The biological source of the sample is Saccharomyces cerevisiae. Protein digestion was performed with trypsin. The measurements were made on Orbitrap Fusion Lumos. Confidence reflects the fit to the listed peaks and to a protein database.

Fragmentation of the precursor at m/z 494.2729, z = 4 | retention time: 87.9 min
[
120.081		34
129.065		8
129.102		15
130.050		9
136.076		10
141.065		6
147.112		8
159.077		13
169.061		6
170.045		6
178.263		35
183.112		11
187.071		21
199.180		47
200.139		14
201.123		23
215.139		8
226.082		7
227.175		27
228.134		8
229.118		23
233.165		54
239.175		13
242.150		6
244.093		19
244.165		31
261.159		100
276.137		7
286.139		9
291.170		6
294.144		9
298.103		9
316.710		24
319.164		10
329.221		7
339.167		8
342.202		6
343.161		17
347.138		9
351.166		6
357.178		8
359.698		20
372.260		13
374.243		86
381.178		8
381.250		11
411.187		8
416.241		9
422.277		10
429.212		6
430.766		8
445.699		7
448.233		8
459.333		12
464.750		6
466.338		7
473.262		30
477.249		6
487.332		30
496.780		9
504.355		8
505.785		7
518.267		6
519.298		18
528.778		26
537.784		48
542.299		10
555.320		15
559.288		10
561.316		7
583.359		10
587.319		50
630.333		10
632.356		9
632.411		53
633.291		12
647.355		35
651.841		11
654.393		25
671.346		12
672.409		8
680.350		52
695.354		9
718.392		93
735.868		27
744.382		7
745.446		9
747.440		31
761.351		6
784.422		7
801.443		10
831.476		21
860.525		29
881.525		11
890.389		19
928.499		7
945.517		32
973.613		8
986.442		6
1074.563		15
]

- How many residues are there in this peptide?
  Length: 17 residues.

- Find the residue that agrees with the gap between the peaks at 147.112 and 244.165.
  That is a gap of 97.053, so it matches proline (P) (residue mass 97.053).

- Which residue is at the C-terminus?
  Lysine, written K.

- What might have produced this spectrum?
  FLILQGEVENIAQM(+15.99)KPK
Est. probability: 0.99

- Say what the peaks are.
  120.08  immonium F
129.10  y1-H2O
147.11  y1
159.08  internal GE-CO
169.06  internal GE-H2O
187.07  internal GE
199.18  internal LI-CO
200.14  internal NI-CO
201.12  internal EV-CO
226.08  internal EN-H2O
227.18  internal LI
228.13  internal NI
229.12  internal EV
233.17  a2
242.15  internal LQ
244.09  internal EN
244.17  y2
261.16  b2
276.14  internal M(+15.99)K
286.14  internal GEV
339.17  internal ENI-H2O
343.16  internal VEN
347.14  internal AQM(+15.99)
357.18  internal ENI
359.70  y6++
372.26  y3
374.24  b3
416.24  y7++
459.33  a4
464.75  y8-NH3++
473.26  y8++
487.33  b4
505.79  y9-CH4SO++
519.30  y4
528.78  y9-H2O++
537.78  y9++
555.32  y10-CH4SO++
583.36  y5-CH4SO
587.32  y10++
630.33  y5-NH3
647.36  y5
651.84  y11++
654.39  b6-H2O
671.35  y12-H2O++
672.41  b6
680.35  y12++
718.39  y6
735.87  y13-NH3++
744.38  y13++
784.42  b7-NH3
801.44  b7
831.48  y7
881.53  y8-CH4SO
928.50  y8-NH3
945.52  y8
1074.56  y9